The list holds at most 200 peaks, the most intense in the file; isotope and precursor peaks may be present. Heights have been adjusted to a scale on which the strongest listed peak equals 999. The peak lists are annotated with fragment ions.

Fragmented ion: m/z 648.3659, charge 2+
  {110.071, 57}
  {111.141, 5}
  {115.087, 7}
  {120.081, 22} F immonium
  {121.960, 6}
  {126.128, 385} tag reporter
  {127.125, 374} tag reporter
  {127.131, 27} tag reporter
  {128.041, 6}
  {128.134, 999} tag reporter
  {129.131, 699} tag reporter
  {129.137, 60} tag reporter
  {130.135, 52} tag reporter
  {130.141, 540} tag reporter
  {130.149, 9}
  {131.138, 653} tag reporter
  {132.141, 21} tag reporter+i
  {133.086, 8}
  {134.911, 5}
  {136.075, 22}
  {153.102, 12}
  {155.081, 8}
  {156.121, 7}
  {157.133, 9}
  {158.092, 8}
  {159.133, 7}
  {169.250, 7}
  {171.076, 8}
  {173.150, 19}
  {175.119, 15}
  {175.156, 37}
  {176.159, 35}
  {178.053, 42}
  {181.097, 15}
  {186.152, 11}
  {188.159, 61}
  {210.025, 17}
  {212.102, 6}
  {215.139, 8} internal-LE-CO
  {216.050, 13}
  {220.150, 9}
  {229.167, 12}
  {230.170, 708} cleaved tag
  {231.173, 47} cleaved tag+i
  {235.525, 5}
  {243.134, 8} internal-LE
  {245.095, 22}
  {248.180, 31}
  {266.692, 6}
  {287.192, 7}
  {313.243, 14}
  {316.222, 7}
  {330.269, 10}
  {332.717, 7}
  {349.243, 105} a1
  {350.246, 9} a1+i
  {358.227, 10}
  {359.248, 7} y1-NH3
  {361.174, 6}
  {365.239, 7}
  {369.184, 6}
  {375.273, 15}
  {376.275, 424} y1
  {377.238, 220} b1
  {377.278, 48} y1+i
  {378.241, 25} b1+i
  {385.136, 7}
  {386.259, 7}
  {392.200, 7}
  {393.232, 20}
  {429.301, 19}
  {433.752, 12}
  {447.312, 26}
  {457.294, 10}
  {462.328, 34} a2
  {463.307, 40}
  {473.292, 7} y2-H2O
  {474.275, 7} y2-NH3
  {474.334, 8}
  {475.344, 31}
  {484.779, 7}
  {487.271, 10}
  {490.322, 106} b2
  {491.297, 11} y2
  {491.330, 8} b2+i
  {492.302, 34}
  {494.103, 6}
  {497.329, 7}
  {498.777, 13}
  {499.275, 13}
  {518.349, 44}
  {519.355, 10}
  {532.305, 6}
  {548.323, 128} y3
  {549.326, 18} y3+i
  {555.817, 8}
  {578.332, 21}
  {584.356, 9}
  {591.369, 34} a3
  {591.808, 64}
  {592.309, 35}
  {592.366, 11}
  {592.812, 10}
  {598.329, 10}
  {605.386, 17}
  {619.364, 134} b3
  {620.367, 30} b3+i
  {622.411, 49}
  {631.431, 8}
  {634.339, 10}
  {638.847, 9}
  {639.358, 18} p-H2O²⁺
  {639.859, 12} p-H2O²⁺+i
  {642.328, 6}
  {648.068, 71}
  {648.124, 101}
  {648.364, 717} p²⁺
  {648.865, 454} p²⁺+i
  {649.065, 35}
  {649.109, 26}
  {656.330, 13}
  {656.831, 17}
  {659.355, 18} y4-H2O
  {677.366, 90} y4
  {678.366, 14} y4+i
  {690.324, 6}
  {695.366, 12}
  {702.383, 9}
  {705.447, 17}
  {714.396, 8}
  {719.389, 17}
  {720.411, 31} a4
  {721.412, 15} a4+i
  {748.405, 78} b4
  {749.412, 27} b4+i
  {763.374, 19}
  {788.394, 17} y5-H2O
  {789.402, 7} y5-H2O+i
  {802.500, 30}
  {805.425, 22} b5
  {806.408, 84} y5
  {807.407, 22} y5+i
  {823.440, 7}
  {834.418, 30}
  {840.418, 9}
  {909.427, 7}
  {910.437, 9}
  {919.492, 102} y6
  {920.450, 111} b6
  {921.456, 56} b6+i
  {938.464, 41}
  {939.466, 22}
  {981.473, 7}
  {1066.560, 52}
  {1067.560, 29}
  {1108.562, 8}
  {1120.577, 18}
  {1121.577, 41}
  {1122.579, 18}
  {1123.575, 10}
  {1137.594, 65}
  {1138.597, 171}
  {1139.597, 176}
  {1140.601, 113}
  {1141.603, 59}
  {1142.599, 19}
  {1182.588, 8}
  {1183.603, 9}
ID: [TMT6plex]-FLEEGDK[TMT6plex]
Certainty: secure
Runners-up: n/a
Theoretical neutral mass: 1294.7175 Da
Matched intensity: 75%
Backbone bonds with an ion: 6 of 6
Observed mass: 1294.717 Da

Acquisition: The digesting enzyme was trypsin.